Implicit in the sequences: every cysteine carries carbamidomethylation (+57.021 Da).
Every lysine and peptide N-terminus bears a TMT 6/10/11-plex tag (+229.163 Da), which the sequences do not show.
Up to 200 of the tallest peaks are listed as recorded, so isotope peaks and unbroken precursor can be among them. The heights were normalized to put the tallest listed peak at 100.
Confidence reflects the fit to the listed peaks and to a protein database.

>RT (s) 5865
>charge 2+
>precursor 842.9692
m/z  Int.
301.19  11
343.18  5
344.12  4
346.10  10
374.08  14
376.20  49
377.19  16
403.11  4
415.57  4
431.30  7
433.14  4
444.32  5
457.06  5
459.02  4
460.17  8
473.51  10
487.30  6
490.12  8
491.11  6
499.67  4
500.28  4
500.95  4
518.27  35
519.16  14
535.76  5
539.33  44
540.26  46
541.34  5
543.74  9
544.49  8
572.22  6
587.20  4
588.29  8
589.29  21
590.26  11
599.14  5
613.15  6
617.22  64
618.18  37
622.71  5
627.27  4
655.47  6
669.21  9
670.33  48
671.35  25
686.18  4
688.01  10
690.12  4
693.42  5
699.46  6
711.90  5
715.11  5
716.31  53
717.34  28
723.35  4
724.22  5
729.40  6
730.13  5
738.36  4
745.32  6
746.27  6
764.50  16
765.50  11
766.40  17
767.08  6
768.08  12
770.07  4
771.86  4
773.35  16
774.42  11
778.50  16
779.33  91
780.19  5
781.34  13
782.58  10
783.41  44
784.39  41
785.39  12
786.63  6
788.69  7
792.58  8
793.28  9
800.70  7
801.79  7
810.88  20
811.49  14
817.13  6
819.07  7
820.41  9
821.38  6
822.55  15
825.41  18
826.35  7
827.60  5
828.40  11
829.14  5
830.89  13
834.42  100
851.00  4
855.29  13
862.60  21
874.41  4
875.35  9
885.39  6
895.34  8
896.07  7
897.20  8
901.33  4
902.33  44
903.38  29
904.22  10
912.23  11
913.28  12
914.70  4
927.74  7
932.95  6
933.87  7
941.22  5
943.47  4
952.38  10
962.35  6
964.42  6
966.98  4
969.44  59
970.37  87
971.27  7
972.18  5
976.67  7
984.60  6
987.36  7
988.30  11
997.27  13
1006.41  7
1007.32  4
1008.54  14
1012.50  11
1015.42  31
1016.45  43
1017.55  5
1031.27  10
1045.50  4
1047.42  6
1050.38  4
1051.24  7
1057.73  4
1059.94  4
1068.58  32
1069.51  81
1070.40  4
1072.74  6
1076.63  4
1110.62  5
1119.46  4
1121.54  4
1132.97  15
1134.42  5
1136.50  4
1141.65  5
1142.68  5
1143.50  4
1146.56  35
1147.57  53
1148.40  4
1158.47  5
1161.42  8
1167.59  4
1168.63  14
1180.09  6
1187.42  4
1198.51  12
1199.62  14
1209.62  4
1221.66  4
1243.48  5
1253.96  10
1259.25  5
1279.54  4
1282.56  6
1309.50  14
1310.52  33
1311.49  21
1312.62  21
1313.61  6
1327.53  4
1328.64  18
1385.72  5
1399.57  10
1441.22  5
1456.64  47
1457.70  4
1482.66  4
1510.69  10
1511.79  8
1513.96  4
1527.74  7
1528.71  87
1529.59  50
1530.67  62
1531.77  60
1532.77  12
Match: GSGSVVGELMYK (99%)
PTMs: only the fixed ones
Formula: C69[13C]8H127N15[15N]2O22S
Monoisotopic mass: 1683.9271 Da
Share of listed intensity explained: 27%
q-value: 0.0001
Source protein: Electrogenic aspartate/glutamate antiporter SLC25A12, mitochondrial (SLC25A12, O75746)
Location: 359-370
Organism: Homo sapiens
Neutral mass: 1683.924 Da
Stretches of unproven order: G1-S2, G3-S4
Fragment annotation: a2 (346.10); b2 (374.08); y1 (376.20); y1 isotope (377.19); a3 (403.11); b4-H2O (500.28); b4 (518.27); b4 isotope (519.16); y2 (539.33); a5 (589.29); b5 (617.22); y3 (670.33); y3 isotope (671.35); b6 (716.31); b6 isotope (717.34); y4-NH3 (766.40); b7 (773.35); y4 (783.41); b8 (902.33); b8 isotope (903.38); y6 (969.44); b9 (1015.42); y7 (1068.58); b10 (1146.56); y8 (1167.59); b11 (1309.50)

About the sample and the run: Organism of origin: Homo sapiens. Proteins were digested with trypsin. Measured on Orbitrap Fusion (CID). Fragment tolerance: 0.5 m/z.